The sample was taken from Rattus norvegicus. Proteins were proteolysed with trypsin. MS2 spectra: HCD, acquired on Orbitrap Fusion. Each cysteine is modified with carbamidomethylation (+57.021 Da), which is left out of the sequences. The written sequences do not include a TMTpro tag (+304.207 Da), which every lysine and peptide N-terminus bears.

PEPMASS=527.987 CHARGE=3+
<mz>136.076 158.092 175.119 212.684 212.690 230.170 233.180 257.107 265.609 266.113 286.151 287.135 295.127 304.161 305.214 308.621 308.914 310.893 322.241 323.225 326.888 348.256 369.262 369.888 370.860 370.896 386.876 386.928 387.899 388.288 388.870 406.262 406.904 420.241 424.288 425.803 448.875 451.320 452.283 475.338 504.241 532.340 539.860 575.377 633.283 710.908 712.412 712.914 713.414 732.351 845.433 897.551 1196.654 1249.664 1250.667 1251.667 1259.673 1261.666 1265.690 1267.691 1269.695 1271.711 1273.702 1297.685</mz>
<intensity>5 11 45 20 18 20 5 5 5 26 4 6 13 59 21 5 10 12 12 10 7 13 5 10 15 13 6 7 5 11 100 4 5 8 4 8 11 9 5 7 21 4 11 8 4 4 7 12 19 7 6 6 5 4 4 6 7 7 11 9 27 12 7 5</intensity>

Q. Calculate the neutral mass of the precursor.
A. Subtract 1.00728 from the m/z and multiply the result by 3: 1580.939 Da.

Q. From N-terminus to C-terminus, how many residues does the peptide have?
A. It contains 8 residues.

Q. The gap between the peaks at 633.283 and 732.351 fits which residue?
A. The spacing comes out at 99.068. That corresponds to valine (V), residue mass 99.068.

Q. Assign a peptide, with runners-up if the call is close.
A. KLVEAEER
Conf.: 0.99

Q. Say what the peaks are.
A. 304.16 is y2; 175.12 is y1; 504.24 is y4; 305.21 is tag ion; 539.86 is b4++; 158.09 is y1-NH3; 425.80 is b2++; 575.38 is b5++; 732.35 is y6; 475.34 is b3++; 287.14 is y2-NH3; 845.43 is y7; 369.26 is b1++; 286.15 is y2-H2O; 633.28 is y5

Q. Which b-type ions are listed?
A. b1, b2, b3, b4 and b5.

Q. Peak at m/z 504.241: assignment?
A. m/z 504.241 corresponds to y4, i.e. the last 4 residues (AEER), charge 1+.